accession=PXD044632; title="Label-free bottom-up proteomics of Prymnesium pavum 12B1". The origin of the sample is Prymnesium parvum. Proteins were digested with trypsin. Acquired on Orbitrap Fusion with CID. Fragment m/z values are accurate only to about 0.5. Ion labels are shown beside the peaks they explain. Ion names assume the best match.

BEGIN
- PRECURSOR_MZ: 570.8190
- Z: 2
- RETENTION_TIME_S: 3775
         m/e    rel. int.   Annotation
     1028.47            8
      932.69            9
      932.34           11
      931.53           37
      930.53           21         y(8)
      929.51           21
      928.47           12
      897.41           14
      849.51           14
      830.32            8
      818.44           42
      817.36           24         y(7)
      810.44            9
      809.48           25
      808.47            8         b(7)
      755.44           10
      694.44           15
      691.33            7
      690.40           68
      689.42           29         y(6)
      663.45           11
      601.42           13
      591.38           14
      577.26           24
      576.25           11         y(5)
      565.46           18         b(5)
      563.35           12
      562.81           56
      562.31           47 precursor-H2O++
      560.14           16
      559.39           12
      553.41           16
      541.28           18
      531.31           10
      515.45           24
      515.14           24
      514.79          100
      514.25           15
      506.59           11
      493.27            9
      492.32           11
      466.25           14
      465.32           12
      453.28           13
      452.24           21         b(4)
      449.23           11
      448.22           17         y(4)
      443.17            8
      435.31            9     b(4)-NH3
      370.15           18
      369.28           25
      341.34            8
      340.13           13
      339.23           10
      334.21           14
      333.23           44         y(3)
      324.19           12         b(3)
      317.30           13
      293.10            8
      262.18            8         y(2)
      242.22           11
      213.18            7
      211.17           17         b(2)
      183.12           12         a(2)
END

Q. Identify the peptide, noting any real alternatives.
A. LPLQLQDASR
Confidence: secure